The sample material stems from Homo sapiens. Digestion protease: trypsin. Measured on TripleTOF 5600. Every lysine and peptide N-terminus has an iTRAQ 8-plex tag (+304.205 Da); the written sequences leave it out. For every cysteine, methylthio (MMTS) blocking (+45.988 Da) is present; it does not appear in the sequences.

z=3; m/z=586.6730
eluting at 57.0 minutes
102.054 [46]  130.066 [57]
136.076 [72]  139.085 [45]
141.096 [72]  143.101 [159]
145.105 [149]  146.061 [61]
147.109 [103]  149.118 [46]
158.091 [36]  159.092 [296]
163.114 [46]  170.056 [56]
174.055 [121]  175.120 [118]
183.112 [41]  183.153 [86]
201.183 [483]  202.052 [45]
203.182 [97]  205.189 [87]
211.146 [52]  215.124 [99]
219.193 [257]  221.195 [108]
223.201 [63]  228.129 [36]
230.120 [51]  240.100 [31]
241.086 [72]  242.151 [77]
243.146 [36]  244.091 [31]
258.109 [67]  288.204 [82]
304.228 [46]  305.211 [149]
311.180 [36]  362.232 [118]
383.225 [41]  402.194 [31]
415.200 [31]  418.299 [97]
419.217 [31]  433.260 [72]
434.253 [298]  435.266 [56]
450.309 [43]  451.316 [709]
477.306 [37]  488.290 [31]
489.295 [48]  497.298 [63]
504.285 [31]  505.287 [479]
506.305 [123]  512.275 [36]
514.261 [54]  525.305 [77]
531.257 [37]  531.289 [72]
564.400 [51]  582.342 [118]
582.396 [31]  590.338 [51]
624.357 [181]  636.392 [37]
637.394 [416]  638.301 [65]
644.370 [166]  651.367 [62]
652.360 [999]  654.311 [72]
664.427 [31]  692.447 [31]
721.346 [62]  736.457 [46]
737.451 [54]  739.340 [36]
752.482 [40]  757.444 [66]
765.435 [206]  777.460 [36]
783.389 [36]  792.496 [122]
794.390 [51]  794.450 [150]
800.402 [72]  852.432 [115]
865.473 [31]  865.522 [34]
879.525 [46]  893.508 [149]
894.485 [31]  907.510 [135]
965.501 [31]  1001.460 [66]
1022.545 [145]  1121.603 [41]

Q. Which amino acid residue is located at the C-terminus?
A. Lysine, i.e. K.

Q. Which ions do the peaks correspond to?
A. y1 +K (451.316), y2 +W (637.394), y3 +V (736.457), y4 +E (865.522), y4++ (433.260), b1 +E (434.253), b2 +A (505.287), b3 +F (652.360), b4 +L (765.435), b5 +Q (893.508), b6 +E (1022.545), b7 +V (1121.603), y5-H2O++ (488.290), a2 (477.306), a3 (624.357), a4 (737.451), int(LQ) (242.151), int(QE) (258.109), imm E (102.054), imm W (159.092), tag ion (305.211)

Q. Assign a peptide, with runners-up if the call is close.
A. EAFLQEVWK
Probability correct: 0.99

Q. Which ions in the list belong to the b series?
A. b1, b2, b3, b4, b5, b6 and b7.

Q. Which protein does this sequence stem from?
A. Valine--tRNA ligase (VARS1, P26640), residues 410 to 418.